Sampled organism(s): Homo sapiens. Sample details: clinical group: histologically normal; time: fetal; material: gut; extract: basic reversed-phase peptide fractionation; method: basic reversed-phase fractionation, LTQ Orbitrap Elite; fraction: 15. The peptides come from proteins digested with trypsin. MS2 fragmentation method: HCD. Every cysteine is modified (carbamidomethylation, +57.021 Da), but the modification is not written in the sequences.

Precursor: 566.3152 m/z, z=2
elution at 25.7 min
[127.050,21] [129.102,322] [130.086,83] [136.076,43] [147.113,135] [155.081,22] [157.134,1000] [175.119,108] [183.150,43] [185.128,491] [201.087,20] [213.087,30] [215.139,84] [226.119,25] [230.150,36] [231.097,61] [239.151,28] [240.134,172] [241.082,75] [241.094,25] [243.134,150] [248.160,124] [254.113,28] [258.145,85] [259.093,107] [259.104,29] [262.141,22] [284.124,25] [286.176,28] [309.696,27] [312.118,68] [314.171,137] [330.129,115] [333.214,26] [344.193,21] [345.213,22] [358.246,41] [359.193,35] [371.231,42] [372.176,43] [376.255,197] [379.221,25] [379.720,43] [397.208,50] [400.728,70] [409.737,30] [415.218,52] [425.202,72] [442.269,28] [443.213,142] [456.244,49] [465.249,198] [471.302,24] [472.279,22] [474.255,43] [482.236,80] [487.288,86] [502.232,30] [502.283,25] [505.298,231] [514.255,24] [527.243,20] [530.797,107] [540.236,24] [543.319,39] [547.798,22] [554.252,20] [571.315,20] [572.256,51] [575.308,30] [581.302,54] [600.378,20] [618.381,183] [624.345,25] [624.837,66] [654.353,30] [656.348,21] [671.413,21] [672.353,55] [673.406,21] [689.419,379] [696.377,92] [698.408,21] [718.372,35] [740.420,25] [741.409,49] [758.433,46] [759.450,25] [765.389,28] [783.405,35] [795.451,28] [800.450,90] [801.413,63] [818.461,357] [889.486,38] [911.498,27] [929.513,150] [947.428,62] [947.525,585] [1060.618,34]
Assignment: ALEQ[Deamidated]ALEKTK
Certainty: 0.99
Modified residues: deamidation on Q4
Elemental formula: C49H86N12O18
Mass error: -2.2 ppm
Bond coverage: 9 of 9
From protein: Aminopeptidase N (ANPEP, P15144)
Marked peaks: 147.113 -> y1, 248.160 -> y2, 376.255 -> y3, 505.298 -> y4, 618.381 -> y5, 309.696 -> y5^2, 689.419 -> y6, 345.213 -> y6^2, 818.461 -> y7, 409.737 -> y7^2, 474.255 -> y8^2, 530.797 -> y9^2, 185.128 -> b2, 314.171 -> b3, 443.213 -> b4, 514.255 -> b5, 129.102 -> y1-18, 130.086 -> y1-17, 230.150 -> y2-18, 358.246 -> y3-18, 487.288 -> y4-18, 671.413 -> y6-18, 800.450 -> y7-18, 400.728 -> y7-18^2, 465.249 -> y8-18^2, 425.202 -> b4-18, 157.134 -> a2, 286.176 -> a3, 415.218 -> a4, 201.087 -> Q[Deamidated]A internal, 215.139 -> LE-28 internal, 231.097 -> EQ[Deamidated]-28 internal, 240.134 -> EK-18 internal, 241.082 -> EQ[Deamidated]-18 internal, 243.134 -> LE internal, 258.145 -> EK internal, 259.093 -> EQ[Deamidated] internal, 312.118 -> EQ[Deamidated]A-18 internal, 330.129 -> EQ[Deamidated]A internal, 359.193 -> EKT internal, 371.231 -> LEK internal, 372.176 -> LEQ[Deamidated] internal, 442.269 -> ALEK internal, 472.279 -> LEKT internal